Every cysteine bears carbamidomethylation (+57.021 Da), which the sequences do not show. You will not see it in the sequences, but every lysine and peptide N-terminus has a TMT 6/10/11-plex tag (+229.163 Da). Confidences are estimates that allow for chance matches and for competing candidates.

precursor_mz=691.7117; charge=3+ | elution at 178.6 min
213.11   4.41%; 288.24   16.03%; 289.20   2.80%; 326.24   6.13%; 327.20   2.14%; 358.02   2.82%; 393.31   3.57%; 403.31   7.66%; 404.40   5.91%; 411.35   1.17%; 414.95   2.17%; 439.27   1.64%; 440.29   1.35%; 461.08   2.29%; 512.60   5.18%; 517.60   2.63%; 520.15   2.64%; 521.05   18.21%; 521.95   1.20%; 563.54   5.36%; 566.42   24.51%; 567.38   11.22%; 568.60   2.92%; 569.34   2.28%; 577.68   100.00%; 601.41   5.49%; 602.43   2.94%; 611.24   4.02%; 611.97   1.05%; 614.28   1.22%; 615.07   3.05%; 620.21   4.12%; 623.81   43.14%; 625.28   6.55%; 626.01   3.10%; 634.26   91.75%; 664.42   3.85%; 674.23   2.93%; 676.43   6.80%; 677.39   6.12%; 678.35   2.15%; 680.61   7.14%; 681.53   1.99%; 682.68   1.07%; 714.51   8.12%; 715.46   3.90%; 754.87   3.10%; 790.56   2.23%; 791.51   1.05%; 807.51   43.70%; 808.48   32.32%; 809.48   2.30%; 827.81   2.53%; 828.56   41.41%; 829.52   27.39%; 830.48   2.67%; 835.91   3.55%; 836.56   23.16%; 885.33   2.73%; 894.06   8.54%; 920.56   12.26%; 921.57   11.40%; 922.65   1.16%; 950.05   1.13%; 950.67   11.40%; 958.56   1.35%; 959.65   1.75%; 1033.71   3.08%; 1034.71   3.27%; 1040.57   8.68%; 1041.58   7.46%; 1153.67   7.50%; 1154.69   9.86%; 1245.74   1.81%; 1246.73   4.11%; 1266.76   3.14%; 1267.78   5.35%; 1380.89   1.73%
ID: QQDLNPDLILQYDIR 99%
PTMs: only the fixed ones
Chemical formula: C89[13C]4H150N23[15N]O29
Monoisotopic mass: 2072.1105 Da
Bond coverage: 9 of 14
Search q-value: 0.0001
Protein match: DNA polymerase alpha catalytic subunit (POLA1, P09884)
Measured neutral mass: 2072.113 Da
Order not fixed by the main ion series: Q1-D3, P6-D7, L10-Q11, I14-R15
Fragment annotation: b8²⁺ = 577.68, b9²⁺ = 634.26, y6 = 807.51, y10²⁺ = 623.81, b5 = 828.56, b5 M+1 = 829.52, y4 = 566.42, b7²⁺ = 521.05, y2 = 288.24, y7 = 920.56, y4 M+1 = 567.38, b7 = 1040.57, b4 = 714.51, y3 = 403.31, b8 = 1153.67, y11²⁺ = 680.61, y5-H2O = 676.43, b3 = 601.41, b4 M+1 = 715.46, b9 = 1266.76, y8 = 1033.71, y8²⁺ = 517.60, y7²⁺ = 461.08, y6-NH3 = 790.56, y10 = 1245.74, y6-NH3 M+1 = 791.51

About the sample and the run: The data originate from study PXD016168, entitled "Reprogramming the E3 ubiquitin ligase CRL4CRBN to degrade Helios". The biological material was derived from Homo sapiens. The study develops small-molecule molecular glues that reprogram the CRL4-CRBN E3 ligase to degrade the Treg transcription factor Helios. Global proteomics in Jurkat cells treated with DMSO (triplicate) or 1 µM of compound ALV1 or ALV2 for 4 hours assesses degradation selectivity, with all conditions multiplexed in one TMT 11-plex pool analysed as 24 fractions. Sample conditions: run type: fraction series; strain: Jurkat; material: cells; health: T-cell acute lymphoblastic leukemia cell line; time: 4 hours; tmt channels: vehicle (DMSO) x3, ALV1 1 µM, ALV2 1 µM; fraction: 14. Proteins were digested with trypsin. Spectra were recorded on Orbitrap Fusion Lumos using CID fragmentation. Fragment m/z values are accurate only to about 0.5.